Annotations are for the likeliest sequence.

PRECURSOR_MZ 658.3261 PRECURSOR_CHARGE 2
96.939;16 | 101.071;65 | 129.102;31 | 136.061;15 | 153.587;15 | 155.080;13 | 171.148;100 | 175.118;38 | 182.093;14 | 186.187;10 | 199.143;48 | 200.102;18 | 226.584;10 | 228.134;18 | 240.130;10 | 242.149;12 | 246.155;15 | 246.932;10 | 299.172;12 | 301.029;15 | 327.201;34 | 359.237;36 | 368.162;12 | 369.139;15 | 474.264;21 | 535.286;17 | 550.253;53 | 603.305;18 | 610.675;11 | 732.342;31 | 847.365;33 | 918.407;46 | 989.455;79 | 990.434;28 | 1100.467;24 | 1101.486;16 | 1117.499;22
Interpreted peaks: y1 +R (175.12); y2 +A (246.16); y3 +L (359.24); y4 +D (474.26); y5 +E (603.31); y6 +E (732.34); y7 +D (847.37); y8 +A (918.41); y9 +A (989.46); y10 +Q (1117.50); b2 +VV (199.14); b3 +Q (327.20); y10-NH3 (1100.47); y10-H2O++ (550.25); a2 (171.15); int. QA (200.10); int. VQ (228.13); int. VQA (299.17); Q immonium (101.07)
Candidate peptides:
  VVQAADEEDLAR | 0.99
Formula: C54H90N16O22
Calculated mass: 1314.6416 Da
Share of listed intensity explained: 72%
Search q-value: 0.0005
Taxon: Nitrospira moscoviensis
Measured neutral mass: 1314.638 Da
Residues the ladder does not order: none

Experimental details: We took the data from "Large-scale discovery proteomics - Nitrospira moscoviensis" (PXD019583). Species of origin: Nitrospira moscoviensis. Sample details: run type: fraction series; strain: M-1; genome: NZ_CP011801.1; material: cells; medium: NOB mineral salts medium with nitrite; setting: membrane bioreactor, steady state; extract: soluble protein fraction, high pH reversed-phase fractionated; fraction: high pH fraction 1. Proteolysis: trypsin. MS used: Q Exactive.